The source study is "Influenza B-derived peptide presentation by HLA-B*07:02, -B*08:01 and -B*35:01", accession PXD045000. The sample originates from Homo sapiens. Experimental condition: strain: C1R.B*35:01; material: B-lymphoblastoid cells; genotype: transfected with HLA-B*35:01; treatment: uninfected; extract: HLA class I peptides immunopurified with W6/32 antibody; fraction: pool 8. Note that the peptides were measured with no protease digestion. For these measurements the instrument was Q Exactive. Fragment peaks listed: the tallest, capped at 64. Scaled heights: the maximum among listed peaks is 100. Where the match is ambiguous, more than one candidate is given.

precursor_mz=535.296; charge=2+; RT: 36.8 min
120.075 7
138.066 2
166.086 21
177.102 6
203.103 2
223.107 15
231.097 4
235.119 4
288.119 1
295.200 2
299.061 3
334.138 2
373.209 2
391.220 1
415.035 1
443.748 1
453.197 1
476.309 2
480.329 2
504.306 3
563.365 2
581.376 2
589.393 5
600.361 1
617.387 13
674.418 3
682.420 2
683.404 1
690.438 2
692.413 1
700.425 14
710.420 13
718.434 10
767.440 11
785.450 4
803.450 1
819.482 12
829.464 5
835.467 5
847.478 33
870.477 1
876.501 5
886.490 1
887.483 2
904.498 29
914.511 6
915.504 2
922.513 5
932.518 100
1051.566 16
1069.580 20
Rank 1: HPRIITEGF
How sure: very high
Mods: none
Formula: C49H76N14O13
Monoisotopic mass: 1068.5716 Da
Intensity explained: 82%
Protein match: T-complex protein 1 subunit zeta (CCT6A, P40227)
Residues: 115-123
Taxon: Homo sapiens
Precursor neutral mass: 1068.577 Da
Residues the ladder does not order: none
Peak labels: y1 +F at 166.086, y2 +G at 223.107, y4 +TE at 453.197, y7 +RII at 835.467, y8 +P at 932.518, b2 +HP at 235.119, b3 +R at 391.220, b4 +I at 504.306, b5 +I at 617.387, b6 +T at 718.434, b7 +E at 847.478, b8 +G at 904.498, y3-H2O at 334.138, y8-H2O at 914.511, b3-H2O at 373.209, b5-NH3 at 600.361, b6-H2O at 700.425, b7-H2O at 829.464, b8-H2O at 886.490, b8-H2O 2+ at 443.748, a4 at 476.309, a5 at 589.393, a6 at 690.438, a7 at 819.482, a8 at 876.501, p at 1069.580, internal TE-CO at 203.103, internal TE at 231.097, internal TEG at 288.119, internal PRII at 480.329, internal PRIIT at 581.376, internal PRIITE at 710.420